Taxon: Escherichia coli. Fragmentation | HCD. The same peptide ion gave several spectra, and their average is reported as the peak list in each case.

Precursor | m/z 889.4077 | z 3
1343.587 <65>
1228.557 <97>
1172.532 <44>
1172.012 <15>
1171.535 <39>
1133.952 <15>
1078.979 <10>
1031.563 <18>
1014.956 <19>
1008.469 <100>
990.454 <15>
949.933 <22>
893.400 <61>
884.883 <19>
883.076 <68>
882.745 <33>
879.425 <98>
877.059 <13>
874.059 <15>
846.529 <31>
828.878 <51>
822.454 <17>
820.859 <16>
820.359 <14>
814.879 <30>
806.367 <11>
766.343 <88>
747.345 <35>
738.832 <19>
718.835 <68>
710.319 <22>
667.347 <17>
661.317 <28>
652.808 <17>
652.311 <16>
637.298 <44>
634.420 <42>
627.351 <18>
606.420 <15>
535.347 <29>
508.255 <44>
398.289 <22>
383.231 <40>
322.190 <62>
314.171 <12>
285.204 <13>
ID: RKLHVCGNNPTCDGYEIEEGEFR
P(correct): 99%
Mods: none
Share of listed intensity explained: 51%
From protein: DNA topoisomerase 1 (topA, P06612)
Peak annotations: {"285.204": "b2", "322.190": "y2", "398.289": "b3", "508.255": "y4", "535.347": "b4", "606.420": "a5", "634.420": "b5", "637.298": "y5", "766.343": "y6", "879.425": "y7", "990.454": "y8-H2O", "1008.469": "y8", "1171.535": "y9", "1172.532": "y9 13C", "1228.557": "y10", "1343.587": "y11"}